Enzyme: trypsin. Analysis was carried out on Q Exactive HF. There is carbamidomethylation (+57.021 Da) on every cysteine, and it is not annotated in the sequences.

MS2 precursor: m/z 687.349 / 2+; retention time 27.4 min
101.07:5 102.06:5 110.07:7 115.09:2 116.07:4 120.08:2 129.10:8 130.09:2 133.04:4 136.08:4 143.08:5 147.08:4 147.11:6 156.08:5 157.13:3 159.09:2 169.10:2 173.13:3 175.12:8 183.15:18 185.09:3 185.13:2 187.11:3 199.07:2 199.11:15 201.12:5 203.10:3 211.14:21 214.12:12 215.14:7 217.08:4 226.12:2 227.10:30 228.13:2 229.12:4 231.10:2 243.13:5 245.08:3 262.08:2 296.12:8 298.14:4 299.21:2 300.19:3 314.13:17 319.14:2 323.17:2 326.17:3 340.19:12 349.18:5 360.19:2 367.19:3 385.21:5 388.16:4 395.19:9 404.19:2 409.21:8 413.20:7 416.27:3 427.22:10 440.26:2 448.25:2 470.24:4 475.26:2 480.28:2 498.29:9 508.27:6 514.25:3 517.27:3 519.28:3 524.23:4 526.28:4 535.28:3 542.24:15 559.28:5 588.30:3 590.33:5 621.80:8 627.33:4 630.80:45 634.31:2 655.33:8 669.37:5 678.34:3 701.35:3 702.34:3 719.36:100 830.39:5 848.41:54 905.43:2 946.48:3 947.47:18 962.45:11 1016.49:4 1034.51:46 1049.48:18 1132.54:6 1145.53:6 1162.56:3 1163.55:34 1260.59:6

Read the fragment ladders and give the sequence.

The precursor m/z of 687.349 at charge 2+ translates to a neutral mass of 1372.683 Da.

From the C-terminus, the y series, with water plus one proton (19.018) as its origin:
y1 175.12: +156.10 = R
y3 349.18: +174.06 = maybe S + S
y4 448.25: +99.07 = V
y5 535.28: +87.03 = S
y7 719.36: +184.08 = a gap, perhaps P + S
y8 848.41: +129.05 = E
y9 947.47: +99.06 = V
y10 1034.51: +87.04 = S
y11 1163.55: +129.04 = E
y12 1260.59: +97.04 = P
Spacing between the final y ion and MH+: 113.10 = L/I

Beginning at a proton (1.007), read the b ions from the N-terminus:
b2 211.14: +210.13 = a gap, perhaps L/I + P
b3 340.19: +129.05 = E
b4 427.22: +87.03 = S
b5 526.28: +99.06 = V
b6 655.33: +129.05 = E

The steps fix LPESVE[gap 184.08]SV[gap 174.06]R, where a mass stands for residues that they leave open. L is written for L/I.

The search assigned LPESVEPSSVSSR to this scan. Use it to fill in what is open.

The gap of 184.08 is PS, calculated 184.085.
The gap of 174.06 is SS, calculated 174.064.
The peptide's calculated mass is 1372.683 Da.

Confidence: 0.99
Peaks accounted for: 102.06 = imm. E, 169.10 = internal SV-H2O, 175.12 = y1, 183.15 = a2, 185.09 = internal PS, 187.11 = internal SV, 199.07 = internal ES-H2O, 199.11 = internal PE-CO, 201.12 = internal VE-CO, 211.14 = b2, 217.08 = internal ES, 227.10 = internal PE, 229.12 = internal VE, 296.12 = internal PES-H2O, 314.13 = internal PES, 326.17 = internal VEP, 340.19 = b3, 349.18 = y3, 360.19 = y7++, 409.21 = b4-H2O, 413.20 = internal PESV, 427.22 = b4, 448.25 = y4, 498.29 = a5, 508.27 = b5-H2O, 517.27 = y5-H2O, 526.28 = b5, 535.28 = y5, 542.24 = internal PESVE, 621.80 = y12-H2O++, 627.33 = a6, 630.80 = y12++, 655.33 = b6, 678.34 = parent-H2O++, 701.35 = y7-H2O, 702.34 = y7-NH3, 719.36 = y7, 830.39 = y8-H2O, 848.41 = y8, 947.47 = y9, 1016.49 = y10-H2O, 1034.51 = y10, 1145.53 = y11-H2O, 1163.55 = y11, 1260.59 = y12